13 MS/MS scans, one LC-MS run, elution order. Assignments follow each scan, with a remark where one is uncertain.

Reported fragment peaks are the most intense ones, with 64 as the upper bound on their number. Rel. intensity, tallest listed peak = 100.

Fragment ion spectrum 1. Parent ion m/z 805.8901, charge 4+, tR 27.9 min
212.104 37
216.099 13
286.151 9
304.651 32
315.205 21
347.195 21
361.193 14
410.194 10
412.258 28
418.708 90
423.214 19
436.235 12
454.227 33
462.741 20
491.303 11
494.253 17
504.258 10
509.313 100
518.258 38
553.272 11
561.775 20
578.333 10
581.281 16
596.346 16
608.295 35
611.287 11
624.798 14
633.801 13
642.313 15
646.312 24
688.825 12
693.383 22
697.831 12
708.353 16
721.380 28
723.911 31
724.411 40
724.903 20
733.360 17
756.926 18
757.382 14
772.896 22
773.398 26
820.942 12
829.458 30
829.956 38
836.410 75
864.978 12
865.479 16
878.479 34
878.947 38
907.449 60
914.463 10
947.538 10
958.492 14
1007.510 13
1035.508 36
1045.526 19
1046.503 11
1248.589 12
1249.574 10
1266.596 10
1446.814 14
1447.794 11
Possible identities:
* REHANIDAQSGSQAPNPSTTISPGKS(ph)PPPAK (confidence 60%)
* REHANIDAQSGSQAPNPSTTIS(ph)PGKSPPPAK (confidence 35%)
Localization is not certain.
Protein: NAD-dependent protein deacetylase sirtuin-2 (Sirt2, Q8VDQ8)
What each peak is under the best match:
internal PN 212.10
internal QS 216.10
b2 286.15
b5(2+) 304.65
y3 315.21
b6(2+) 361.19
b7-NH3(2+) 410.19
y4 412.26
b7(2+) 418.71
b3 423.21
internal HANI 436.24
b8(2+) 454.23
b4 494.25
y5 509.31
b9(2+) 518.26
b10(2+) 561.78
y6-H3PO4 578.33
b11-H2O(2+) 581.28
b5 608.30
b12-H2O(2+) 624.80
b12(2+) 633.80
b13-H2O(2+) 688.83
a6 693.38
b13(2+) 697.83
b6 721.38
y15-H3PO4(2+) 723.91
y15-H3PO4(2+) M+1 724.41
y15(2+) 772.90
y15(2+) M+1 773.40
y17-H3PO4(2+) 829.46
y17-H3PO4(2+) M+1 829.96
b7 836.41
y18-H3PO4(2+) 864.98
y18-H3PO4(2+) M+1 865.48
b8 907.45
y10-H3PO4 947.54
y9 958.49
a9 1007.51
b9 1035.51
y10 1045.53
b12-H2O 1248.59
b12-NH3 1249.57
b12 1266.60
y15-H3PO4 1446.81

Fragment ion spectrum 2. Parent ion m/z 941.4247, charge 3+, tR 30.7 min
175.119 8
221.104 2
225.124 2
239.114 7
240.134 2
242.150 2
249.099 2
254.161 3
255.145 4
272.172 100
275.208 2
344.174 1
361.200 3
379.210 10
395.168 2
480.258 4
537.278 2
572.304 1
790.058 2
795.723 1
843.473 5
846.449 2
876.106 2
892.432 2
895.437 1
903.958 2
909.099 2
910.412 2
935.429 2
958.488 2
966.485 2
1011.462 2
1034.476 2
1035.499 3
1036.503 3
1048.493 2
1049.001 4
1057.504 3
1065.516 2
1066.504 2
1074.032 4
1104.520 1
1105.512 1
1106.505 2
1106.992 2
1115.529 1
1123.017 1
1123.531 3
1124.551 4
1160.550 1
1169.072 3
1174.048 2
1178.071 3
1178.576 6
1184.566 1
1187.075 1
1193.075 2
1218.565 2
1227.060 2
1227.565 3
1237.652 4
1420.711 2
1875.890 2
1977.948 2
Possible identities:
* LQHTGPADDGATRS(ph)PS(ph)IDSIQKDPR (confidence 75%)
* LQHTGPADDGAT(ph)RSPS(ph)IDSIQKDPR (confidence 10%)
* LQHTGPADDGAT(ph)RS(ph)PSIDSIQKDPR (confidence 5%)
Localization is not certain.
Protein: Plakophilin-4 (Pkp4, Q68FH0)
What each peak is under the best match:
y1 175.12
internal HT-H2O 221.10
b2-NH3 225.12
internal HT 239.11
b2 242.15
y2-H2O 254.16
y2-NH3 255.15
y2 272.17
b3-H2O 361.20
b3 379.21
b4 480.26
b5 537.28
y7 843.47
y16-H3PO4(2+) 895.44
b9 935.43
y8 958.49
b21-H3PO4(2+) 1105.51
y21-H3PO4(2+) 1123.02
b23-H3PO4(2+) 1227.06
b23-H3PO4(2+) M+1 1227.57
y11-H3PO4 1237.65

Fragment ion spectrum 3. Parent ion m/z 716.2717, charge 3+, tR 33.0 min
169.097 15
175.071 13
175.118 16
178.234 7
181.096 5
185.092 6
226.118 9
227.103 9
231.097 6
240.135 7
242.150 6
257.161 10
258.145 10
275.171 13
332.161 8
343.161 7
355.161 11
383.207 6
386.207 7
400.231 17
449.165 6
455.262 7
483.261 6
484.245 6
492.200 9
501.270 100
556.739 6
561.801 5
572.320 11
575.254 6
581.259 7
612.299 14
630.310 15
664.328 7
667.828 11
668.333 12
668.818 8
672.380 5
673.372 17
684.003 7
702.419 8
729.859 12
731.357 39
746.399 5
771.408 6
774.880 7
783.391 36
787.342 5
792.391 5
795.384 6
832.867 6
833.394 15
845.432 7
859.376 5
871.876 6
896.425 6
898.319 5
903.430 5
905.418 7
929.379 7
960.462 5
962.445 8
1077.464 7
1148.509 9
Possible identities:
* SSPAYC(cam)TS(ph)SS(ph)DITEPEQK (confidence 15%)
* SSPAYC(cam)TS(ph)S(ph)SDITEPEQK (confidence 15%)
* SSPAYC(cam)TSS(ph)S(ph)DITEPEQK (confidence 15%)
* SSPAYC(cam)T(ph)SSS(ph)DITEPEQK (confidence 10%)
Localization is not certain.
What each peak is under the best match:
b2 175.07
y2-H2O 257.16
y2-NH3 258.15
y2 275.17
internal PAY 332.16
b4 343.16
internal PEQ 355.16
y3-H2O 386.21
y4-H2O 483.26
y4-NH3 484.25
y4 501.27
y5-H2O 612.30
y5 630.31
y6 731.36

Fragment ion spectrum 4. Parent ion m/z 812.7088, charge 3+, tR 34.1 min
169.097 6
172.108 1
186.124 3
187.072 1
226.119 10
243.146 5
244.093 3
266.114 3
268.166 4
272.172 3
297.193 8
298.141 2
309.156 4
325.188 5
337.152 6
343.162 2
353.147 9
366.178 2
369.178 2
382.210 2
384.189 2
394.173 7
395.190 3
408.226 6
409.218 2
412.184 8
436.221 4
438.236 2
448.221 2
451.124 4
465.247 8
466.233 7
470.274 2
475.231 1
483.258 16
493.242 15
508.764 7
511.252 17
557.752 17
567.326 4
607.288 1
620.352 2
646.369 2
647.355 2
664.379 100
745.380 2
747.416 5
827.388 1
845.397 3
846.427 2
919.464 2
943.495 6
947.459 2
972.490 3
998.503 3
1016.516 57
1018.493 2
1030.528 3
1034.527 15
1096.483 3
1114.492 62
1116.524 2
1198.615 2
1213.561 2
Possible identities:
* AAPTTSSSSS(ph)PPSPASPTSLNQGAR (confidence 20%)
* AAPTTSSSSSPPS(ph)PASPTSLNQGAR (confidence 15%)
* AAPTTSSSS(ph)SPPSPASPTSLNQGAR (confidence 5%)
Localization is not certain.
What each peak is under the best match:
b6-H2O 511.25
y8 846.43
y9 943.50
y10 1030.53
y12 1198.62

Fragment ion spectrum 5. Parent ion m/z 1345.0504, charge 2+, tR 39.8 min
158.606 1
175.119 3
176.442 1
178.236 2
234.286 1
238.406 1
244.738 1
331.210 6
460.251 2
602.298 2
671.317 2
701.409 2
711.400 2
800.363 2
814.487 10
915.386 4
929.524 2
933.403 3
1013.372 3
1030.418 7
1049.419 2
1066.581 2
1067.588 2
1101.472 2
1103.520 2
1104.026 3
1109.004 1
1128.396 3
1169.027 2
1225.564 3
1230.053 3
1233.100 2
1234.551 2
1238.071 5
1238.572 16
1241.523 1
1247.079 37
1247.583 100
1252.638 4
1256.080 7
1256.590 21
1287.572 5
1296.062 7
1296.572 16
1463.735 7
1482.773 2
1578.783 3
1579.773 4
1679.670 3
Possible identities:
* TGESARS(ph)EDDAAS(ph)GEHDIQIEGVR (confidence 90%)
* T(ph)GESARSEDDAAS(ph)GEHDIQIEGVR (confidence 5%)
Localization is not certain.
Monoisotopic mass: 2688.0702 Da
Protein: Synaptic vesicle 2-related protein (Svop, Q8BFT9)
What each peak is under the best match:
y1 175.12
y3 331.21
y4 460.25
b6 602.30
b7-H3PO4 671.32
y6 701.41
b8-H3PO4 800.36
y7 814.49
b9-H3PO4 915.39
y8 929.52
b9 1013.37
b10-H3PO4 1030.42
y9 1066.58
y9 M+1 1067.59
b11-H3PO4 1101.47
y20-H3PO4(2+) 1109.00
b10 1128.40
y11 1252.64
prec-H3PO4(2+) 1296.06
prec-H3PO4(2+) M+1 1296.57
y14-H3PO4 1463.74
y15-H3PO4 1578.78

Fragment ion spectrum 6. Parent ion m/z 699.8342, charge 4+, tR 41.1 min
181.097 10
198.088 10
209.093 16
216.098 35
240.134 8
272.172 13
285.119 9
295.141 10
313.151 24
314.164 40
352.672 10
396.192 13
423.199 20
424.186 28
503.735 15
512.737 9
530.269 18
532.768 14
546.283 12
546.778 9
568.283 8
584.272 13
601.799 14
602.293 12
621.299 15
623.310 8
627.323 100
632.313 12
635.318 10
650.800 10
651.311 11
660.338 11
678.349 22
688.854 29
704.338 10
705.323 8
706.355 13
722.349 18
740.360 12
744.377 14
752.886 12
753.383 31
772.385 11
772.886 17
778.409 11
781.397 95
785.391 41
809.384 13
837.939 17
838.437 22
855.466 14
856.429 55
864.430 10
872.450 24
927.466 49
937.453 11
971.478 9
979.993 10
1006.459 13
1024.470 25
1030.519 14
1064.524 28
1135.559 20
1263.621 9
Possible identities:
* QPSQPTTSQS(ph)LGQLQAHAASAPGSNPR (confidence 70%)
* QPSQPTTS(ph)QSLGQLQAHAASAPGSNPR (confidence 25%)
Localization is not certain.
What each peak is under the best match:
internal SQ-H2O 198.09
b2-NH3 209.09
internal SQ 216.10
y2 272.17
b3-H2O 295.14
b3 313.15
y6(2+) 314.16
b4-H2O 423.20
b4-NH3 424.19
y5 530.27
y11(2+) 532.77
y12(2+) 568.28
b6-H2O 621.30
y13-H2O(2+) 623.31
y6 627.32
y13(2+) 632.31
y14(2+) 688.85
b7-H2O 722.35
b7 740.36
y15-NH3(2+) 744.38
y15(2+) 752.89
y16-H2O(2+) 772.39
y16-NH3(2+) 772.89
y16(2+) 781.40
y8 785.39
b8-H2O 809.38
y17(2+) 837.94
y17(2+) M+1 838.44
y9 856.43
y18-H3PO4(2+) 872.45
y10 927.47
y20-H3PO4(2+) 979.99
b19(2+) 1006.46
b10-H3PO4 1024.47
y21-H3PO4(2+) 1030.52
y11 1064.52
y12 1135.56
y13 1263.62

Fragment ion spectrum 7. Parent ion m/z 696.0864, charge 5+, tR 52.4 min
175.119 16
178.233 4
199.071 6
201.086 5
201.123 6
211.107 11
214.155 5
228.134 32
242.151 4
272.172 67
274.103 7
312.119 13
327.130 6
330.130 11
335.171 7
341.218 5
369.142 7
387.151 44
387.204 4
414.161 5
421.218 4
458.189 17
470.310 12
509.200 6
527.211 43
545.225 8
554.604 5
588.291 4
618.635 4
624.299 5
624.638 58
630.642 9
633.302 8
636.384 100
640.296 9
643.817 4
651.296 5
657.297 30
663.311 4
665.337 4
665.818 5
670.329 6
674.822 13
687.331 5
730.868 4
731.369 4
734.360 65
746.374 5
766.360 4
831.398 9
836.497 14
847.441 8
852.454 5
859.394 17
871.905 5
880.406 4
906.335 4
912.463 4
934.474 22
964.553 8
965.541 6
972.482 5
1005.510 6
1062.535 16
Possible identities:
* VQIPVS(ph)HPDPEPVSDNEDDSY(ph)DEEVHDPR (confidence 15%)
* VQIPVS(ph)HPDPEPVS(ph)DNEDDSYDEEVHDPR (confidence 15%)
* VQIPVS(ph)HPDPEPVSDNEDDS(ph)YDEEVHDPR (confidence 10%)
* VQIPVSHPDPEPVS(ph)DNEDDSY(ph)DEEVHDPR (confidence 10%)
Localization is not certain.
What each peak is under the best match:
y1 175.12
b2-NH3 211.11
b2 228.13
y2 272.17
b3 341.22
y6-H2O 734.36

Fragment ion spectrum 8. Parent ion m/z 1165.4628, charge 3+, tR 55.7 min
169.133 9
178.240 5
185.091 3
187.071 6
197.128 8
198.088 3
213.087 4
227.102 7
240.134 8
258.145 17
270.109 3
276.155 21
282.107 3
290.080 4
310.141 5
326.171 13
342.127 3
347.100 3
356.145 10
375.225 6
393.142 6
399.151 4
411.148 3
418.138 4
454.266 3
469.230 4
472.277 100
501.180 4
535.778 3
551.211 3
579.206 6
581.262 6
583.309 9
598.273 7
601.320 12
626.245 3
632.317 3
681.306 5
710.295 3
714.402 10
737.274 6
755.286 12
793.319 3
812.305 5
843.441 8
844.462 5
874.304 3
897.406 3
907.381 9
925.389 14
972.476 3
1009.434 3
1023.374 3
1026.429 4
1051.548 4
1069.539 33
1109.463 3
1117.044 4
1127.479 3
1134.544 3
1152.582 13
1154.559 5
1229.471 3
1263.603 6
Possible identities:
* GSAES(ph)PDEGITTTEGEGEC(cam)EQT(ph)PEELEPVEK (confidence 85%)
* GS(ph)AESPDEGITTTEGEGEC(cam)EQT(ph)PEELEPVEK (confidence 10%)
Localization is not certain.
Monoisotopic mass: 3493.3529 Da
Protein: Microtubule-associated protein 1B (Map1b, P14873)
What each peak is under the best match:
internal PV-CO 169.13
internal PD-CO 185.09
internal EG 187.07
internal PV 197.13
b3-H2O 198.09
internal PD 213.09
internal PE 227.10
y2-H2O 258.15
y2 276.16
internal EC(cam) 290.08
internal EPV 326.17
internal PDE 342.13
internal GEC(cam) 347.10
internal PEE 356.15
y3 375.23
internal PDEG 399.15
internal C(cam)EQ 418.14
y4-H2O 454.27
internal PEEL 469.23
y4 472.28
y5-H2O 583.31
internal PEELE 598.27
y5 601.32
b7-H3PO4 626.25
y6 714.40
b8-H3PO4 755.29
b9-H3PO4 812.31
y7 843.44
b10-H3PO4 925.39
b10 1023.37
b11-H3PO4 1026.43
y9 1069.54
b12-H3PO4 1127.48
y10-H3PO4 1152.58

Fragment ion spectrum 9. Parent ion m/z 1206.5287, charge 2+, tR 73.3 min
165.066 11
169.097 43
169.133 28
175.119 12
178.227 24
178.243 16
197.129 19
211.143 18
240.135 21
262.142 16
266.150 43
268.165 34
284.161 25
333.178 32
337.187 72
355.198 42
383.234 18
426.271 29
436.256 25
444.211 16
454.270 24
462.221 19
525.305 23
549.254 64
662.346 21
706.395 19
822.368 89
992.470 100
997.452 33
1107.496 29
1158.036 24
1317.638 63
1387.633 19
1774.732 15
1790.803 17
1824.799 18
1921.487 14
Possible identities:
* APVSVAC(cam)GGES(ph)PLDGIC(cam)LSEADK (confidence 99%)
Monoisotopic mass: 2411.0386 Da
Protein: Transforming acidic coiled-coil-containing protein 1 (Tacc1, Q6Y685)
What each peak is:
b2 169.10
internal PV-CO 169.13
internal PV 197.13
internal PL 211.14
y2 262.14
internal PVS-H2O 266.15
b3 268.17
internal PVS 284.16
y3 333.18
b4-H2O 337.19
b4 355.20
a5 426.27
b5-H2O 436.26
y4-H2O 444.21
b5 454.27
y4 462.22
b6 525.31
y5 549.25
y6 662.35
y7 822.37
y9 992.47
b11-H3PO4 997.45
y10 1107.50
y12 1317.64

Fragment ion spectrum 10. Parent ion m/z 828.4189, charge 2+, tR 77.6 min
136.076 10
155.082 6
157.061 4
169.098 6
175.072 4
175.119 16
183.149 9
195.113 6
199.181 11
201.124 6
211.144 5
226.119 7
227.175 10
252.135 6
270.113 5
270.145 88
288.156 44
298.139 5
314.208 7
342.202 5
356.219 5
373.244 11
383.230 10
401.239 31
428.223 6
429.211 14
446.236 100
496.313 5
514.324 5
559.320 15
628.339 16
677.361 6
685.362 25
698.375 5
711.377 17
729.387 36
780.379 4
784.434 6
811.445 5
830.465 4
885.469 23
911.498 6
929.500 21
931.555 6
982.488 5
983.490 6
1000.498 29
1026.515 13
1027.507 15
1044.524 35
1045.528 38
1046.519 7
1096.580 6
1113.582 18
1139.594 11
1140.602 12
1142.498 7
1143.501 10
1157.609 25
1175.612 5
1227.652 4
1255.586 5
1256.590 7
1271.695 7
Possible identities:
* SSLLLDTVTS(ph)IPSSR (confidence 95%)
Monoisotopic mass: 1654.8179 Da
Protein: Microtubule-associated protein 1A (Map1a, Q9QYR6)
What each peak is:
b2-H2O 157.06
b2 175.07
y1 175.12
internal IP-CO 183.15
internal LL-CO 199.18
internal SL 201.12
internal IP 211.14
internal LL 227.18
b3-H2O 270.15
b3 288.16
internal SLL 314.21
internal LLD 342.20
a4 373.24
b4-H2O 383.23
b4 401.24
y4-H2O 428.22
y4-NH3 429.21
y4 446.24
b5-H2O 496.31
b5 514.32
y5 559.32
y6-H3PO4 628.34
y7-H3PO4 729.39
y9-H3PO4 929.50
y10-H3PO4 1044.52
y10-H3PO4 M+1 1045.53
y11-H3PO4 1157.61
y11 1255.59
y11 M+1 1256.59

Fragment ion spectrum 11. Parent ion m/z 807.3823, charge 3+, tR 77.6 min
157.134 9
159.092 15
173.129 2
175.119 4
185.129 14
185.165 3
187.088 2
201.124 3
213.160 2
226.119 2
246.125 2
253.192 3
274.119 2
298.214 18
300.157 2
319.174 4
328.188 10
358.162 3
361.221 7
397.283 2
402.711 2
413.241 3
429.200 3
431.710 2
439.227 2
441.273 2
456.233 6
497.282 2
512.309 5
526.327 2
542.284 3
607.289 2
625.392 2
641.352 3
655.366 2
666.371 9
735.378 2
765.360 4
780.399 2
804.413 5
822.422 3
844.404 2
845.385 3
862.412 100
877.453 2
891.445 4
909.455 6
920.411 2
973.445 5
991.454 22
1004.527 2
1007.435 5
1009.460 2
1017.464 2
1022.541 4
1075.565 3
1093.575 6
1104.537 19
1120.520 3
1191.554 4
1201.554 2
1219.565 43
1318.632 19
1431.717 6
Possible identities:
* LSWGTENLDNVALSSS(ph)PIHSGR (confidence 80%)
* LSWGTENLDNVALSS(ph)SPIHSGR (confidence 15%)
Localization is not certain.
Protein: Ankyrin 2, brain (Ank2, A0A1D5RLB2)
What each peak is under the best match:
Imm-W 159.09
a2 173.13
y1 175.12
b2 201.12
y3 319.17
y4 456.23
y6 666.37
y8-H3PO4 822.42
y9-H3PO4 909.46
y9 1007.44
y19(2+) 1017.46
y10-H3PO4 1022.54
y11-H3PO4 1093.58
y10 1120.52
y11 1191.55

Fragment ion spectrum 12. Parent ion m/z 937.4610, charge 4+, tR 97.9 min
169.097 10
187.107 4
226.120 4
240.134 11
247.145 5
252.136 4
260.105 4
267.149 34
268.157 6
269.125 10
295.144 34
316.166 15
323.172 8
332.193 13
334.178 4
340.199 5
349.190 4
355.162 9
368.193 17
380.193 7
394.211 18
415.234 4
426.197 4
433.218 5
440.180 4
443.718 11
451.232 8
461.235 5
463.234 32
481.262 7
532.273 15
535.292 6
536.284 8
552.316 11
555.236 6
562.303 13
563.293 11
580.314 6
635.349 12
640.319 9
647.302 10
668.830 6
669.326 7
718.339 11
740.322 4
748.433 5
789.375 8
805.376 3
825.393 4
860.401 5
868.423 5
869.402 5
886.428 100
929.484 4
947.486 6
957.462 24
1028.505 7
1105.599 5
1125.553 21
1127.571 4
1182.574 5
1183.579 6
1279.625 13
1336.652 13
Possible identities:
* FFVSVPGNVLATLNGSVLDS(ph)PSEGPGPAAPAADAEGQK (confidence 50%)
* FFVSVPGNVLATLNGS(ph)VLDSPSEGPGPAAPAADAEGQK (confidence 20%)
* FFVSVPGNVLAT(ph)LNGSVLDSPSEGPGPAAPAADAEGQK (confidence 15%)
Localization is not certain.
What each peak is under the best match:
internal PA 169.10
internal VS 187.11
internal GPA 226.12
internal PAA 240.13
internal FV 247.15
internal PGP 252.14
a2 267.15
internal PGN 269.13
b2 295.14
internal FVS-H2O 316.17
internal PGPA 323.17
y3 332.19
internal FVS 334.18
internal PAAD 355.16
internal VPGN 368.19
b3 394.21
internal PAADA 426.20
y9(2+) 443.72
y4 461.24
b4-H2O 463.23
y5 532.27
a5 552.32
b5-H2O 562.30
b5 580.31
y14(2+) 640.32
y6 647.30
y15(2+) 668.83
y15(2+) M+1 669.33
y7 718.34
y8 789.38
y18(2+) 825.39
y9-H2O 868.42
y9-NH3 869.40
y9 886.43
b9-H2O 929.48
y10 957.46
y11 1028.51
y12 1125.55
y13 1182.57
y13 M+1 1183.58
y14 1279.63
y15 1336.65

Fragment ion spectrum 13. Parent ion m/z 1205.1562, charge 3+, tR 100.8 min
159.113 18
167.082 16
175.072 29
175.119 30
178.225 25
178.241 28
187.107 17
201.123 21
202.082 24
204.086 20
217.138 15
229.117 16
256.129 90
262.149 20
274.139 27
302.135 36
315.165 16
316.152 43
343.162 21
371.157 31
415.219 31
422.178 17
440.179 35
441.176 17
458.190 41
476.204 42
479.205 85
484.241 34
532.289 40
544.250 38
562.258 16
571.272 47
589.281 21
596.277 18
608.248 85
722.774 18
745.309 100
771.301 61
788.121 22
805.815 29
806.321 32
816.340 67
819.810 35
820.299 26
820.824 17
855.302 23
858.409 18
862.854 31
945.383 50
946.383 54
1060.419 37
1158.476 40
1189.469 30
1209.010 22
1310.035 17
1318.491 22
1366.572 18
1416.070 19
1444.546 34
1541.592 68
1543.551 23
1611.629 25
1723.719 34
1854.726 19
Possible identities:
* SSVSDLVNSLTSEMLMLS(ph)PGS(ph)EEDEAHEGC(cam)SR (confidence 85%)
* SSVSDLVNS(ph)LTSEMLMLSPGS(ph)EEDEAHEGC(cam)SR (confidence 5%)
Localization is not certain.
Monoisotopic mass: 3612.4344 Da
Protein: Synaptotagmin-7 (Syt7, Q9R0N7)
What each peak is under the best match:
internal SV-CO 159.11
b2 175.07
y1 175.12
internal SV 187.11
internal SL 201.12
internal NS 202.08
internal DL 229.12
b3-H2O 256.13
y2 262.15
b3 274.14
internal VSD 302.14
internal NSL 315.17
internal SDL 316.15
b4-H2O 343.16
internal VSDL 415.22
y3 422.18
b5-H2O 458.19
b5 476.20
y4 479.21
b6-H2O 571.27
b6 589.28
y5 608.25
y13-H3PO4(2+) 722.77
y6 745.31
y14-H3PO4(2+) 771.30
y7 816.34
y14(2+) 820.30
y8 945.38
y8 M+1 946.38
y9 1060.42
y10 1189.47
y11 1318.49
y13-H3PO4 1444.55
y14-H3PO4 1541.59

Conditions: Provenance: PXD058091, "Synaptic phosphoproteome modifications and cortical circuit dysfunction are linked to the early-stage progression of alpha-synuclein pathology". Sample origin: Mus musculus. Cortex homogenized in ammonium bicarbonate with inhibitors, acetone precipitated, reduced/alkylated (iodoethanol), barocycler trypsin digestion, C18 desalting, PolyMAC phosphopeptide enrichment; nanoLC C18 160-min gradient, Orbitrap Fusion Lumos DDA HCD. The sample: strain: C57; material: sensorimotor cortex homogenate; treatment: monomeric alpha-synuclein (control); time: 3 months post-injection; extract: phosphopeptide enrichment (PolyMAC). Enzyme used for proteolysis: trypsin. Tandem mass spectra were obtained on Orbitrap Fusion Lumos by means of HCD fragmentation.